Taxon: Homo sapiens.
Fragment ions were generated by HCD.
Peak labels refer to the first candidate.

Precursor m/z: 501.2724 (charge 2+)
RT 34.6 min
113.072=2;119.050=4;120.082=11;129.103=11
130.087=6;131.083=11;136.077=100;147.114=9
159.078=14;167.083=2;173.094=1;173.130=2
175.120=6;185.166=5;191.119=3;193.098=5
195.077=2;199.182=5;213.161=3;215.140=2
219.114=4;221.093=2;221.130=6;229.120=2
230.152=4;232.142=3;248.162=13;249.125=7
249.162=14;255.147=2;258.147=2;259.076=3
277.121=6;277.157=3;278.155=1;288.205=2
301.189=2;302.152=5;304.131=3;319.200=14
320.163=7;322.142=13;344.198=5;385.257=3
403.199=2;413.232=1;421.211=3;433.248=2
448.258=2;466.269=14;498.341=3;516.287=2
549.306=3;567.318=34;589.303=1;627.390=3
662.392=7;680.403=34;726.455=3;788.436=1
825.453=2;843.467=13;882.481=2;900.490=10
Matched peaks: 147.114 = y1, 248.162 = y2, 319.200 = y3, 466.269 = y4, 567.318 = y5, 680.403 = y6, 843.467 = y7, 900.490 = y8, 159.078 = b2, 322.142 = b3, 129.103 = y1-18, 130.087 = y1-17, 230.152 = y2-18, 301.189 = y3-18, 448.258 = y4-18, 549.306 = y5-18, 662.392 = y6-18, 825.453 = y7-18, 413.232 = y7-18^2, 882.481 = y8-18, 304.131 = b3-18, 131.083 = a2, 173.094 = internal AT, 191.119 = internal FA-28, 193.098 = internal GY-28, 215.140 = internal LT, 219.114 = internal FA, 221.093 = internal GY, 221.130 = internal TF-28, 249.125 = internal TF, 249.162 = internal YL-28, 277.157 = internal YL, 302.152 = internal TFA-18, 320.163 = internal TFA, 421.211 = internal TFAT, 433.248 = internal LTFA, 120.082 = imm. F, 136.077 = imm. Y
First choice: TGYLTFATK
Match probability: 0.99
Elemental formula: C47H72N10O14
Calculated monoisotopic mass: 1000.5229 Da
Explained intensity: 84%
Protein: tRNA (adenine(58)-N(1))-methyltransferase catalytic subunit TRMT61A (TRMT61A, Q96FX7)
Organism: Homo sapiens
Residues whose order the peaks leave open: none